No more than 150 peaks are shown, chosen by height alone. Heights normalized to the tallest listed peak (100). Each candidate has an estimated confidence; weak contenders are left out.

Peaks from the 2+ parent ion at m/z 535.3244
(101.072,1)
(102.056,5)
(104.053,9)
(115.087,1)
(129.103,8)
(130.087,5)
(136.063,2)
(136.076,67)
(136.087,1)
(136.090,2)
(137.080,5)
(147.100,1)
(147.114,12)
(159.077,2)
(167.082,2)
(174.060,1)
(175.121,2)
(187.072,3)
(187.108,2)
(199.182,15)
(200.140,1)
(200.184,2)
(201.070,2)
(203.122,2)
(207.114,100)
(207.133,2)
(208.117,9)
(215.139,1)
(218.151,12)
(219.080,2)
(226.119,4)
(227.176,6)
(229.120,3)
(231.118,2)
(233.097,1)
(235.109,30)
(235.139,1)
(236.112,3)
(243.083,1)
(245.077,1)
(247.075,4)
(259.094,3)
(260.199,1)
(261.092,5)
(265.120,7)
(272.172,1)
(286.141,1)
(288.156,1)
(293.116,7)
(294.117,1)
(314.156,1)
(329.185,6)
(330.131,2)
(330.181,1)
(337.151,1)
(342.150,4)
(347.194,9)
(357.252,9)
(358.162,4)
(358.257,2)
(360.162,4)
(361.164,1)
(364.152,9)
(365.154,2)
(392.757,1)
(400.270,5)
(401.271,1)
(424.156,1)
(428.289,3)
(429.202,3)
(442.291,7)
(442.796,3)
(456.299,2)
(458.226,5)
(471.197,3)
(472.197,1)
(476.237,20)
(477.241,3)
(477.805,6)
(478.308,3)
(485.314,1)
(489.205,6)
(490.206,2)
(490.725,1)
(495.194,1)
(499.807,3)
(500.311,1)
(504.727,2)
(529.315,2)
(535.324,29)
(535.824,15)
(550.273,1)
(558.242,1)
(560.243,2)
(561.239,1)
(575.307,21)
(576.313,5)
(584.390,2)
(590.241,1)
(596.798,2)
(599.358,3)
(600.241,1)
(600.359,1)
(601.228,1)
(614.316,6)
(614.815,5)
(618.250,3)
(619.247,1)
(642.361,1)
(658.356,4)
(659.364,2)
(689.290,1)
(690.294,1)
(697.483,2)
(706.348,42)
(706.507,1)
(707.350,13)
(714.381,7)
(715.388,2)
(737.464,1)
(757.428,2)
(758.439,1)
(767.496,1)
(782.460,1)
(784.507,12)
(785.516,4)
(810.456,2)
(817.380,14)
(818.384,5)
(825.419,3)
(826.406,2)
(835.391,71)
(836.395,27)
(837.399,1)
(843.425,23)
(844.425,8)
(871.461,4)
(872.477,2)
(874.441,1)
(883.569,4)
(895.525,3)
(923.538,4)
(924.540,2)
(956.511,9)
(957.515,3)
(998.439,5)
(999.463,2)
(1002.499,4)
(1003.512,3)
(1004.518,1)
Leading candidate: ADVSLRPALK
Conf.: probable, 90%
Alternatives: n/a
Backbone bonds with an ion: 8 of 9 | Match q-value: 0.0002 | Taxon: Acididesulfobacillus acetoxydans | Neutral mass: 1068.634 Da | Stretches of unproven order: P7-A8
Matched peaks: precursor 2+ = 535.324, precursor 2+ iso1 = 535.824, y1 = 147.114, y7 = 784.507, y1-H2O = 129.103, y8 2+ = 442.291, y1-NH3 = 130.087, y8 = 883.569, b9 = 923.538, y7 iso1 = 785.516, y8 2+ iso1 = 442.796, b2 = 187.072, y4 = 428.289, y9 2+ = 499.807, b8 = 810.456, y6 = 697.483, b9 iso1 = 924.540, a2 = 159.077, y5 = 584.390, b6 = 642.361, y7 2+ = 392.757, b3 = 286.141, y9 2+ iso1 = 500.311, y2 = 260.199, a8 = 782.460
Looks chimeric with: AYEMVEEAK [z=2] - y2 = 218.151, b2 = 235.109, y3 = 347.194, b3 = 364.152, y4 = 476.237, b4 = 495.194, y5 = 575.307, y6 = 706.348, y7 = 835.391

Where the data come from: Organism: Acididesulfobacillus acetoxydans. Experimental condition: strain: DSM 29876; material: cells; medium: anoxic basal medium with glycerol and yeast extract; time: mid-exponential phase; treatment: nitrate as electron acceptor (20 mM nitrate). Enzyme: trypsin. Acquisition: HCD on Orbitrap Exploris 480.